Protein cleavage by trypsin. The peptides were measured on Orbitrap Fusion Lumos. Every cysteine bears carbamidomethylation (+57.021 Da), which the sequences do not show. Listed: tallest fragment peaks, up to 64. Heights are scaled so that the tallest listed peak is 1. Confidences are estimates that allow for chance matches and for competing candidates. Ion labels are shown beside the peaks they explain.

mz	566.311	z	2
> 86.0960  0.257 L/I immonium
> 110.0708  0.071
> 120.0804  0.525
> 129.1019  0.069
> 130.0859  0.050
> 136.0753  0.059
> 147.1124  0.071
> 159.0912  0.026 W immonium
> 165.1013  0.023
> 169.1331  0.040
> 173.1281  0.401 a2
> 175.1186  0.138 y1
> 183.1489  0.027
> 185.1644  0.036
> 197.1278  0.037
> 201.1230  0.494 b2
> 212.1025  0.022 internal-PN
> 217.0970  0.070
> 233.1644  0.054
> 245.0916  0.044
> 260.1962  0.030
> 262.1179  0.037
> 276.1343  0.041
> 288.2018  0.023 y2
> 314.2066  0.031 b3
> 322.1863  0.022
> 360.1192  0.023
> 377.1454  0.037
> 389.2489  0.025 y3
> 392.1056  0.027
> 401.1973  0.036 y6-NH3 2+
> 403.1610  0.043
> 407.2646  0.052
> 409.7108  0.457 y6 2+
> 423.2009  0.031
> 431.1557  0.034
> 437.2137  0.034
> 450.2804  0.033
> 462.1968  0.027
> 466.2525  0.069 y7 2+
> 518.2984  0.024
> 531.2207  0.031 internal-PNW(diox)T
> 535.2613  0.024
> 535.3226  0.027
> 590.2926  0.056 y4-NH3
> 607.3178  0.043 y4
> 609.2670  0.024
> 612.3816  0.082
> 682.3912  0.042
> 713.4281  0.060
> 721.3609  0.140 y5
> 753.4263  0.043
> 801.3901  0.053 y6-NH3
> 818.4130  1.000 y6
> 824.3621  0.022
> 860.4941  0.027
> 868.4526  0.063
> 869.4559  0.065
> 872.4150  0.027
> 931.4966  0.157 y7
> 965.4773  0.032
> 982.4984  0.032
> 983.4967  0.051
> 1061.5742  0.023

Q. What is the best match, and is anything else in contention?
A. SLLPNW(diox)TIR, probability 90%

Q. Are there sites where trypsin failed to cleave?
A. Count: 0.